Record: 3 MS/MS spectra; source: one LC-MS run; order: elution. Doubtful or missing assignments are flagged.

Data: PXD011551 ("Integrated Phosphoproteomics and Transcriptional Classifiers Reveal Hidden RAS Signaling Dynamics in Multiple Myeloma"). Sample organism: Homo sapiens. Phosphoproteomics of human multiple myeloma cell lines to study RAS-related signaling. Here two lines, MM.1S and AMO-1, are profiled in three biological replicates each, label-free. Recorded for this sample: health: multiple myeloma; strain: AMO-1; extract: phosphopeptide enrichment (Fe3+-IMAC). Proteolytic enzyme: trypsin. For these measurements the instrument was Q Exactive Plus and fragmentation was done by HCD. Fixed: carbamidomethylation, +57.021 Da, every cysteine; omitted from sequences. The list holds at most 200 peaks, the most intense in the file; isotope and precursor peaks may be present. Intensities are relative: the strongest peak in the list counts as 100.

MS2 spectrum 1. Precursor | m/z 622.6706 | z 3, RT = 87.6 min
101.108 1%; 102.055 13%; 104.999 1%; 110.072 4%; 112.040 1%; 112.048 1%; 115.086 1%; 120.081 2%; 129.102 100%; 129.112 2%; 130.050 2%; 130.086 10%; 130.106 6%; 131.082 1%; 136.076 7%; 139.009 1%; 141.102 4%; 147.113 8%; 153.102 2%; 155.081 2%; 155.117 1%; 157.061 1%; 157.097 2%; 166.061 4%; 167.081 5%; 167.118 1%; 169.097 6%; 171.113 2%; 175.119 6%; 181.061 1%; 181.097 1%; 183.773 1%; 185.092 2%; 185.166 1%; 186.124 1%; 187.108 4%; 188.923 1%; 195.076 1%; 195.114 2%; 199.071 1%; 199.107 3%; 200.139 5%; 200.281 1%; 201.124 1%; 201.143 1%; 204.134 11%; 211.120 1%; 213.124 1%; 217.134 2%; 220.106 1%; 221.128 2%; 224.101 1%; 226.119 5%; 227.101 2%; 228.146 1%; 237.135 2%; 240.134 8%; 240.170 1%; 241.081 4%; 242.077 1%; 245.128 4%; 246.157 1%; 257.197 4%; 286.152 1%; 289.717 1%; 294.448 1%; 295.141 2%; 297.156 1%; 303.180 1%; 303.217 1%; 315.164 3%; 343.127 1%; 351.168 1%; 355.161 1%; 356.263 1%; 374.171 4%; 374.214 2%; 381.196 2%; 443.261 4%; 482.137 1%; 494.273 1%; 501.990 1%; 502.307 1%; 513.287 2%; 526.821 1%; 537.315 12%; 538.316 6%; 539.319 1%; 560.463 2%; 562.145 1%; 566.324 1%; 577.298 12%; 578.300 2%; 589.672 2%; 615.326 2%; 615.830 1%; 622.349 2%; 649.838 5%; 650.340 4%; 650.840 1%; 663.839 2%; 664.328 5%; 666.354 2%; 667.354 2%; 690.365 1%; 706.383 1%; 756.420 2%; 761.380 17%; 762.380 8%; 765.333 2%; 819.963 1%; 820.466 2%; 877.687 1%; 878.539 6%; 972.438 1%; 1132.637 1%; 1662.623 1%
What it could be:
1. KKVLS(ph)PTAAKPSPFEGK isolated at M+1 | 0.98
Formula: C82H138N21O26P
Explained intensity: 63%
Bonds covered: 8 of 16
Precursor neutral mass: 1864.990 Da (M+1 peak)
Peak labels: [(147.113, "y1"), (204.134, "y2"), (577.298, "y5"), (664.328, "y6"), (761.380, "y7"), (381.196, "y7++"), (615.326, "y12++"), (257.197, "b2"), (129.102, "b2++"), (356.263, "b3"), (130.086, "y1-NH3"), (186.124, "y2-H2O"), (187.108, "y2-NH3"), (315.164, "y3-H2O"), (649.838, "y13-H3PO4++"), (706.383, "y14-H3PO4++"), (819.963, "y16-H3PO4++"), (240.170, "b2-NH3"), (878.539, "b9-H3PO4"), (101.108, "a1"), (589.672, "p-H3PO4+++"), (157.097, "int PS-CO"), (167.081, "int PS-H2O"), (171.113, "int PT-CO"), (181.097, "int PT-H2O"), (185.092, "int PS"), (199.107, "int PT"), (200.139, "int AK"), (217.134, "int PF-CO"), (245.128, "int PF"), (374.171, "int PFE"), (102.055, "E immonium"), (120.081, "F immonium"), (201.143, "int AK isotope"), (578.300, "y5 isotope"), (615.830, "y12++ isotope"), (650.340, "y13-H3PO4++ isotope"), (650.840, "y13-H3PO4++ 2nd isotope"), (762.380, "y7 isotope"), (820.466, "y16-H3PO4++ isotope")]

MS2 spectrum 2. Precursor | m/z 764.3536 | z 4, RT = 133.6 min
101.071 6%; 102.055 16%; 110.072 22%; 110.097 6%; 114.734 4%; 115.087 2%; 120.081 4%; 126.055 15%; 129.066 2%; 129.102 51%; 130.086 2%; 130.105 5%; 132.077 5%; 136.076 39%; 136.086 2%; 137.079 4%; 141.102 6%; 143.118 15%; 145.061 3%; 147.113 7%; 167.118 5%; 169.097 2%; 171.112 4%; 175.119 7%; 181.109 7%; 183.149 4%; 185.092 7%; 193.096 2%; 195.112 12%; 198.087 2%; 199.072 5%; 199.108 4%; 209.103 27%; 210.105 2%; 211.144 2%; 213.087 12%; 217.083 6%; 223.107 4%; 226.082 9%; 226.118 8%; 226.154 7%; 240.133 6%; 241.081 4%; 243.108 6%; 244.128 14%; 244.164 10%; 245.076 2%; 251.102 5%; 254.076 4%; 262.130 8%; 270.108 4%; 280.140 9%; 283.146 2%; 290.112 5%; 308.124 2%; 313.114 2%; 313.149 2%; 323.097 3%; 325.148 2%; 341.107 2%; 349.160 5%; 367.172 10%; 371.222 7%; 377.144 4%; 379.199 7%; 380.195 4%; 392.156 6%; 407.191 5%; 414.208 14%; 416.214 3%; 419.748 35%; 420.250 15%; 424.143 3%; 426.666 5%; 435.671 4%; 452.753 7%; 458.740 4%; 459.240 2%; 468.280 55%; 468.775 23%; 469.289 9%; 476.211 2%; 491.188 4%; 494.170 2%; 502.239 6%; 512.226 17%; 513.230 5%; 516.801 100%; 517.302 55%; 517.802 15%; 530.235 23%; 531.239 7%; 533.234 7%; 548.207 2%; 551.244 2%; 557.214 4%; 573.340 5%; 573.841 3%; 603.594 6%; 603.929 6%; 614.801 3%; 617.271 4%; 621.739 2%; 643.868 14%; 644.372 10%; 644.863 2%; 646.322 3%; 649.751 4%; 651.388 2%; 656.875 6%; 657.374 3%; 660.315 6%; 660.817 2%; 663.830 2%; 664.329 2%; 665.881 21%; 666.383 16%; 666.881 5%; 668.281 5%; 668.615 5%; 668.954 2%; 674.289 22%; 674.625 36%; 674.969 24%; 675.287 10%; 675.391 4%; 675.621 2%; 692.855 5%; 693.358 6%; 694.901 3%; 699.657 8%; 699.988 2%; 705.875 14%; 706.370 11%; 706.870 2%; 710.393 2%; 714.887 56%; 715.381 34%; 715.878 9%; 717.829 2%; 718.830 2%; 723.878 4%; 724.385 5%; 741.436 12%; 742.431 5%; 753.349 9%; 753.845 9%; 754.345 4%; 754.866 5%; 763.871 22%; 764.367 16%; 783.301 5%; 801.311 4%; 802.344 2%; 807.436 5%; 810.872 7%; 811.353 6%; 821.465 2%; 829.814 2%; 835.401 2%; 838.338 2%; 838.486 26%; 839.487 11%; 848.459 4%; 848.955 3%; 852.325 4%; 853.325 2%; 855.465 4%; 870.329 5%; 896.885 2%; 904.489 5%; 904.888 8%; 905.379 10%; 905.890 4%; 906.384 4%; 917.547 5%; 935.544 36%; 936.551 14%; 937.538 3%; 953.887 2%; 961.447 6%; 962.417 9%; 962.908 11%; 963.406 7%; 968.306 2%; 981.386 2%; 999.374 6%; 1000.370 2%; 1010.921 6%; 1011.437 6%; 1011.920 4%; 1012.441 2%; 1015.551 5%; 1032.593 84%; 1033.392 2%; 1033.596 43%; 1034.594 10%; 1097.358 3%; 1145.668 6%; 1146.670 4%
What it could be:
1. HAASYS(ph)SDSENQGSYSGVIPPPPGRGQVK isolated at M+2 | 0.25
2. HAASYSS(ph)DSENQGSYSGVIPPPPGRGQVK isolated at M+2 | 0.25
3. HAASYSSDS(ph)ENQGSYSGVIPPPPGRGQVK isolated at M+2 | 0.20
4. HAASYSSDSENQGSY(ph)SGVIPPPPGRGQVK isolated at M+2 | 0.10
Precursor neutral mass: 3053.385 Da (M+2 peak)
Peak labels under the best match: [(147.113, "y1"), (741.436, "y7"), (371.222, "y7++"), (838.486, "y8"), (419.748, "y8++"), (935.544, "y9"), (468.280, "y9++"), (1032.593, "y10"), (516.801, "y10++"), (1145.668, "y11"), (573.340, "y11++"), (651.388, "y13++"), (694.901, "y14++"), (848.459, "y17++"), (209.103, "b2"), (280.140, "b3"), (367.172, "b4"), (530.235, "b5"), (129.102, "y1-H2O"), (130.086, "y1-NH3"), (821.465, "y8-NH3"), (262.130, "b3-H2O"), (349.160, "b4-H2O"), (512.226, "b5-H2O"), (801.311, "b8-H3PO4"), (968.306, "b9-H2O"), (1097.358, "b10-H2O"), (181.109, "a2"), (502.239, "a5"), (145.061, "int GS"), (167.118, "int PP-CO"), (183.149, "int IP-CO"), (195.112, "int PP"), (199.072, "int SE-H2O"), (211.144, "int IP"), (217.083, "int SE"), (223.107, "int SY-CO"), (226.118, "int SGV-H2O"), (243.108, "int NQ"), (244.128, "int SGV"), (251.102, "int SY"), (290.112, "int GSY-H2O"), (308.124, "int GSY"), (407.191, "int YSGV"), (101.071, "Q immonium"), (102.055, "E immonium"), (110.072, "H immonium"), (136.076, "Y immonium"), (130.105, "y1-H2O isotope"), (137.079, "Y immonium isotope"), (210.105, "b2 isotope"), (420.250, "y8++ isotope"), (513.230, "b5-H2O isotope"), (517.302, "y10++ isotope"), (517.802, "y10++ 2nd isotope"), (531.239, "b5 isotope"), (573.841, "y11++ isotope"), (839.487, "y8 isotope"), (848.955, "y17++ isotope"), (936.551, "y9 isotope"), (1033.596, "y10 isotope"), (1034.594, "y10 2nd isotope"), (1146.670, "y11 isotope")]

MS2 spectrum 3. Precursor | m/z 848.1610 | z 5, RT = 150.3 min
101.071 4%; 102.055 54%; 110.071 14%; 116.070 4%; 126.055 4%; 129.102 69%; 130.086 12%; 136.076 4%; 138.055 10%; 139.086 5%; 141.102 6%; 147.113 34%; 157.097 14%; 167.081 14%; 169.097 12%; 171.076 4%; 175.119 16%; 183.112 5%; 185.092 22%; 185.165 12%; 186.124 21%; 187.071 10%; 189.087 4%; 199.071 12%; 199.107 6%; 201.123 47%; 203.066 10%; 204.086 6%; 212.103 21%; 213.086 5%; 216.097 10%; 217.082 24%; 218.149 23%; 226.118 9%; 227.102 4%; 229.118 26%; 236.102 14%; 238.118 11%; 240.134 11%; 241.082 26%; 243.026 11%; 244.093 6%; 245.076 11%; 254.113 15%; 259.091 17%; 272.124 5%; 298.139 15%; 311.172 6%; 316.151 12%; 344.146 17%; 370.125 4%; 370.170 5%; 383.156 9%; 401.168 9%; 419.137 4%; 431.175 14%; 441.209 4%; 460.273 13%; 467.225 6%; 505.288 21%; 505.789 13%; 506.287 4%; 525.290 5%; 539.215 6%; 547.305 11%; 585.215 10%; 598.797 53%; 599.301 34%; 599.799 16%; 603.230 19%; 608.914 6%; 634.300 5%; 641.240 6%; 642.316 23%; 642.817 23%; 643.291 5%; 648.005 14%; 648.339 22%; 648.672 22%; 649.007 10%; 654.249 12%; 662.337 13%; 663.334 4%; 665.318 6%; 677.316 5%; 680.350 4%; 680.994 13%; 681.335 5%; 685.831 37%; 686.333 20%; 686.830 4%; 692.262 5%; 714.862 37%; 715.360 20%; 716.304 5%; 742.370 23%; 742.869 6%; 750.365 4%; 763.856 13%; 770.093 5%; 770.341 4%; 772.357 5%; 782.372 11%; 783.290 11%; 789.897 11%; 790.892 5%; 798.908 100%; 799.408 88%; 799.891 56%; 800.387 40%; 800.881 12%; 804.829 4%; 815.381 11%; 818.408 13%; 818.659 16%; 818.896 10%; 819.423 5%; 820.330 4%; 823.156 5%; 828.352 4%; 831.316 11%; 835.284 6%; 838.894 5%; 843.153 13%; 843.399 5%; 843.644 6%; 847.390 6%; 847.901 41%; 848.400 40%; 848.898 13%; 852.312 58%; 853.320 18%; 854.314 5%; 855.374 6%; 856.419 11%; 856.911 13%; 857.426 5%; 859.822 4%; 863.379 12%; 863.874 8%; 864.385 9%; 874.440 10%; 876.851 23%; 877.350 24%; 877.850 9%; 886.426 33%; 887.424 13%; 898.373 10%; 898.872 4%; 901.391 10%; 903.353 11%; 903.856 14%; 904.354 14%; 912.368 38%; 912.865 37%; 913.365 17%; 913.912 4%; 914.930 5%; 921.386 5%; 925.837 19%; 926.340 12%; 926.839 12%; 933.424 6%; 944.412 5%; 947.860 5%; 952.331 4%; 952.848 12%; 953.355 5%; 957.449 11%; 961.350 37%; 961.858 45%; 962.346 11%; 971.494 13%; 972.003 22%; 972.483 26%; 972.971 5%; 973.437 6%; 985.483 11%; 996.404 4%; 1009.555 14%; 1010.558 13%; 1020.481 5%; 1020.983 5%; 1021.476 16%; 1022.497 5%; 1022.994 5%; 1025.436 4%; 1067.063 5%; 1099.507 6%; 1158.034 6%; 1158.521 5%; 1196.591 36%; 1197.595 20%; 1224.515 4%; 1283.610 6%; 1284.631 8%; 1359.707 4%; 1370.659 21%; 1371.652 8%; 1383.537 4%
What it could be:
1. NTADHDES(ph)PPRT(ph)PTGNAPSSESDIDISSPNVSHDESIAK isolated at M+2 | 0.80
2. NTADHDES(ph)PPRTPT(ph)GNAPSSESDIDISSPNVSHDESIAK isolated at M+2 | 0.20
Precursor neutral mass: 4235.769 Da (M+2 peak)
Peak labels under the best match: [(147.113, "y1"), (218.149, "y2"), (547.305, "y5"), (662.337, "y6"), (886.426, "y8"), (985.483, "y9"), (1196.591, "y11"), (598.797, "y11++"), (1283.610, "y12"), (642.316, "y12++"), (1370.659, "y13"), (685.831, "y13++"), (742.370, "y14++"), (799.891, "y15++"), (856.419, "y16++"), (957.449, "y18++"), (216.097, "b2"), (539.215, "b5"), (654.249, "b6"), (783.290, "b7"), (925.837, "b16++"), (961.350, "b17++"), (641.240, "b17+++"), (129.102, "y1-H2O"), (130.086, "y1-NH3"), (201.123, "y2-NH3"), (782.372, "y7-NH3"), (677.316, "y13-NH3++"), (199.071, "b2-NH3"), (852.312, "b8-H3PO4"), (1383.537, "b12-H3PO4"), (692.262, "b12-H3PO4++"), (831.316, "b14-H2O++"), (859.822, "b15-H2O++"), (876.851, "b16-H3PO4++"), (912.368, "b17-H3PO4++"), (952.848, "b17-NH3++"), (254.113, "int PSS-H2O"), (272.124, "int PSS"), (298.139, "int SDI-H2O"), (311.172, "int PNV"), (316.151, "int SDI"), (344.146, "int DID"), (370.170, "int PTGN"), (401.168, "int PSSE"), (419.137, "int SESD"), (431.175, "int SDID"), (441.209, "int PTGNA"), (102.055, "E immonium"), (110.071, "H immonium"), (599.301, "y11++ isotope"), (599.799, "y11++ 2nd isotope"), (642.817, "y12++ isotope"), (686.333, "y13++ isotope"), (686.830, "y13++ 2nd isotope"), (742.869, "y14++ isotope"), (800.387, "y15++ isotope"), (853.320, "b8-H3PO4 isotope"), (877.350, "b16-H3PO4++ isotope"), (877.850, "b16-H3PO4++ 2nd isotope"), (887.424, "y8 isotope"), (912.865, "b17-H3PO4++ isotope"), (913.365, "b17-H3PO4++ 2nd isotope"), (926.340, "b16++ isotope"), (926.839, "b16++ 2nd isotope"), (953.355, "b17-NH3++ isotope"), (961.858, "b17++ isotope"), (1197.595, "y11 isotope"), (1371.652, "y13 isotope")]